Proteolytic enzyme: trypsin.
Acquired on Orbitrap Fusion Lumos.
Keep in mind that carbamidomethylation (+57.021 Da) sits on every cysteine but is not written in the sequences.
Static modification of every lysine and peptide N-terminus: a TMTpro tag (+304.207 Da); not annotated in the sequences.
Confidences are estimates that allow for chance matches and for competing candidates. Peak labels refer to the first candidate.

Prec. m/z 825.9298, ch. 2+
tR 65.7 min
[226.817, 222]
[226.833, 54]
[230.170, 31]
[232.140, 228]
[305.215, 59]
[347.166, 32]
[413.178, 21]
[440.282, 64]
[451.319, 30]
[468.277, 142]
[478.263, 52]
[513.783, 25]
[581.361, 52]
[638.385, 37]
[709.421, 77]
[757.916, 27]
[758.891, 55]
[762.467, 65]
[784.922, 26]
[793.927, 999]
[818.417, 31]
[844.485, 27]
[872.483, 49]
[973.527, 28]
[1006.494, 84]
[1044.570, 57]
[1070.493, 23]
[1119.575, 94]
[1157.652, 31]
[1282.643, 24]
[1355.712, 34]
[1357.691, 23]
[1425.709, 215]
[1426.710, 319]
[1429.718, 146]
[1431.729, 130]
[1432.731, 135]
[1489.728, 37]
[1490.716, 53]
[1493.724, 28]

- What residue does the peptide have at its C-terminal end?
  R, that is, arginine.

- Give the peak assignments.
  232.14 -> y2, 347.17 -> y3, 1070.49 -> y10, 468.28 -> b1, 581.36 -> b2, 638.39 -> b3, 709.42 -> b4, 872.48 -> b5, 973.53 -> b6, 1044.57 -> b7, 1157.65 -> b8, 1006.49 -> y10-CH4SO, 1119.58 -> y11-CH4SO, 1355.71 -> b10-CH4SO, 440.28 -> a1, 844.49 -> a5, 793.93 -> precursor-CH4SO^2+, 305.22 -> whole tag

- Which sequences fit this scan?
  - YIGAYTALM(+15.99)DGR (secure)